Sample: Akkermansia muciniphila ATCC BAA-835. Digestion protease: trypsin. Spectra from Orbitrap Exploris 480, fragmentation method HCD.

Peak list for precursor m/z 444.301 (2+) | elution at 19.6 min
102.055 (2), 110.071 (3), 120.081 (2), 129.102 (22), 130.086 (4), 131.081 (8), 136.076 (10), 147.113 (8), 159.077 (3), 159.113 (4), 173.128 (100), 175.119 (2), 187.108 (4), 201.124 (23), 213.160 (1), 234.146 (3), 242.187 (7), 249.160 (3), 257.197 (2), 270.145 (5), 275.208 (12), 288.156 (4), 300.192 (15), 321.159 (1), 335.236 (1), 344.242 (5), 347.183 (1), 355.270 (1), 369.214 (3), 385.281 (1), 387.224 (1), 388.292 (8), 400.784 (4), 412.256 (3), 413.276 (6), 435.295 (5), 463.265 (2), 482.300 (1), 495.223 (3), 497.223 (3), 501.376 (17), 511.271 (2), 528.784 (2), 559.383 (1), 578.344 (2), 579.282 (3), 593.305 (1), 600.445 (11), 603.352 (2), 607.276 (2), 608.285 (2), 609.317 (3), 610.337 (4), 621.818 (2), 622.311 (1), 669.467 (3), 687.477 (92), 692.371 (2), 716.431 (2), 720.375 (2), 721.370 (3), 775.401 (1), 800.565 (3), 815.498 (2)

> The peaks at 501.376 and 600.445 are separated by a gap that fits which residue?
The gap amounts to 99.069; the matching residue is valine (V) at residue mass 99.068.

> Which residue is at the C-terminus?
K = lysine.

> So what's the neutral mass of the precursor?
It is 886.587 Da, since (m/z − 1.00728) × 2 gives that value.

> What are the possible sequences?
SLSVLLKK 0.99

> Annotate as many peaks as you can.
a2: 173.13
y6: 687.48
b2: 201.12
y1-H2O: 129.10
y4: 501.38
LSV internal: 300.19
y2: 275.21
y5: 600.45
y1: 147.11
y3: 388.29
LK internal: 242.19
LSVL internal: 413.28
y6²⁺: 344.24
precursor-H2O²⁺: 435.30
b3-H2O: 270.15
b3: 288.16
y7²⁺: 400.78
SV internal: 187.11
SV-CO internal: 159.11
y1-NH3: 130.09
b4-H2O: 369.21
y6-H2O: 669.47
y7: 800.57
y2-H2O: 257.20
b5-H2O: 482.30
y6-H2O²⁺: 335.24
b4: 387.22
LLK internal: 355.27
VL internal: 213.16